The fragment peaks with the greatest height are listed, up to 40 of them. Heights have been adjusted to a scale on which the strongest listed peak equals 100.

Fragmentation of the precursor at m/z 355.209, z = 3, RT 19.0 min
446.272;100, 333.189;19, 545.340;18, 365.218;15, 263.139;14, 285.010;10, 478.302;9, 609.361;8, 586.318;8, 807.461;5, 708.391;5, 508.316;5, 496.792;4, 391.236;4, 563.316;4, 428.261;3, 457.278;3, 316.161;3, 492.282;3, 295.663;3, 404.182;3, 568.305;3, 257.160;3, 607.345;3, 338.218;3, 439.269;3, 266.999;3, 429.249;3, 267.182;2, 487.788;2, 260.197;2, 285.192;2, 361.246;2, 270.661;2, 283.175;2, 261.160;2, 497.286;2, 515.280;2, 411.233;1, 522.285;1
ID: AGKVTELFAK
Est. probability: 0.99
Not ruled out: none in contention
Modifications: none | Matched intensity: 25% | Cleavages seen: 6 of 9 | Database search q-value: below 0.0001 | Protein: Acetyl-CoA carboxylase biotin carboxyl carrier protein subunit (BHS09_05700, A0AAE6FWP3) | Taxon: Myxococcus xanthus | Residues whose order the peaks leave open: G2-K3, F8-K10
Peak assignments: {"257.160": "b3", "285.192": "internal GKV", "295.663": "y5-NH3²⁺", "338.218": "b4-H2O", "365.218": "y3", "439.269": "b5-H2O", "457.278": "b5", "478.302": "y4", "487.788": "y9-H2O²⁺", "496.792": "y9²⁺", "568.305": "b6-H2O", "586.318": "b6", "607.345": "y5", "708.391": "y6", "807.461": "y7"}

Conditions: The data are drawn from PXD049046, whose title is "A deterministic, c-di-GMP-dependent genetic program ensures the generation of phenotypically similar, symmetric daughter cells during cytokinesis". Species sampled: Myxococcus xanthus. Sample conditions: material: cells; treatment: biotin 100 µM and cephalexin 35 µg/ml; time: 4 h; medium: 1% CTT liquid medium; extract: streptavidin enrichment of biotinylated proteins, on-bead tryptic digest. Digestion: trypsin. Instrument: Orbitrap Exploris 480; fragmentation: HCD.